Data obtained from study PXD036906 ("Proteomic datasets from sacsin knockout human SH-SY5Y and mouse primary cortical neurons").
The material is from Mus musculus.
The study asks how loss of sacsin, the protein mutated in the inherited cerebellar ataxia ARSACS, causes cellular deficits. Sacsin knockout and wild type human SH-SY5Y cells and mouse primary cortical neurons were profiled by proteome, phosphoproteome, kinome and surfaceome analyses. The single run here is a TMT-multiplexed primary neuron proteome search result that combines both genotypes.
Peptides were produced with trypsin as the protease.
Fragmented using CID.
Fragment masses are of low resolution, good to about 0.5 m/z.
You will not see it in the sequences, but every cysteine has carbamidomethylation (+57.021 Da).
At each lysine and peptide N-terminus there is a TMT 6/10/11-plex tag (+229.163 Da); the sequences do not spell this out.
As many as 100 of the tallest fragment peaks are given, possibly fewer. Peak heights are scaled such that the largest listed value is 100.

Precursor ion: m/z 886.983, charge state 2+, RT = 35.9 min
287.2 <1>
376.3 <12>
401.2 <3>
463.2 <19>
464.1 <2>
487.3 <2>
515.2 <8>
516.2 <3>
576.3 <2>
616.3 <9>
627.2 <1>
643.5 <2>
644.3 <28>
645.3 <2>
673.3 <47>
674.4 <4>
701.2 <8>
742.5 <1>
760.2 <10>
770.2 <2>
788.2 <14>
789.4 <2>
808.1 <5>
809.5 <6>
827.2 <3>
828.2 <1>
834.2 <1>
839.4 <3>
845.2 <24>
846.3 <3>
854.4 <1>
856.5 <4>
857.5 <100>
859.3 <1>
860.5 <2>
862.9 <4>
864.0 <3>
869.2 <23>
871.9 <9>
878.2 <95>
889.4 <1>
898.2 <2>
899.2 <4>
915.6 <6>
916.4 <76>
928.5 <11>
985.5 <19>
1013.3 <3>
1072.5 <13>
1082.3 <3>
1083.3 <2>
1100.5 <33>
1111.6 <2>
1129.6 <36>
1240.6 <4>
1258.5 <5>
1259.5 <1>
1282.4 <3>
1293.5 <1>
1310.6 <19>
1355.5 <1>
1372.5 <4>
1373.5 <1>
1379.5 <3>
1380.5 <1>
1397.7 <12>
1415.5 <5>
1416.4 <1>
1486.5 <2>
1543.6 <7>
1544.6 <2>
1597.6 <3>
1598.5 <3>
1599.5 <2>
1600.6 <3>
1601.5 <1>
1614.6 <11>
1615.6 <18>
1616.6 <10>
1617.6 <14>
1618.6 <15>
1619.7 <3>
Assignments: 857.5: y6 | 878.2: prec-18^2 | 916.4: b8 | 673.3: y4 | 1129.6: y10 | 1100.5: b10 | 644.3: b4 | 845.2: b7 | 463.2: y2 | 1310.6: b12 | 985.5: y8 | 788.2: b6 | 1072.5: y9 | 1397.7: b13 | 376.3: y1 | 928.5: y7 | 760.2: a6 or y5 | 616.3: a4 | 515.2: b3 | 701.2: b5 | 1258.5: y11 | 674.4: y4 iso1 | 1240.6: y11-18 | 401.2: b2 | 846.3: b7 iso1 | 516.2: b3 iso1 | 1379.5: b13-18 | 839.4: y6-18 | 827.2: b7-18 | 1013.3: b9 | 645.3: b4 iso1 | 487.3: a3 | 770.2: b6-18 | 576.3: y3 | 1111.6: y10-18 | 789.4: b6 iso1 | 464.1: y2 iso1 | 1380.5: b13-18 iso1 | 1293.5: b12-17 | 828.2: b7-18 iso1 | 627.2: b4-17 | 1259.5: y11 iso1
Peptide candidates:
- GNNEGSGAPSPLSK | 0.99
Molecular formula: C69[13C]8H127N19[15N]2O26; Calculated monoisotopic mass: 1771.9470 Da; Intensity explained: 77%; Cleavages seen: 12 of 13; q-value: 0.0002; Species: Mus musculus; Observed mass: 1771.951 Da; Order taken from the database: G1-N2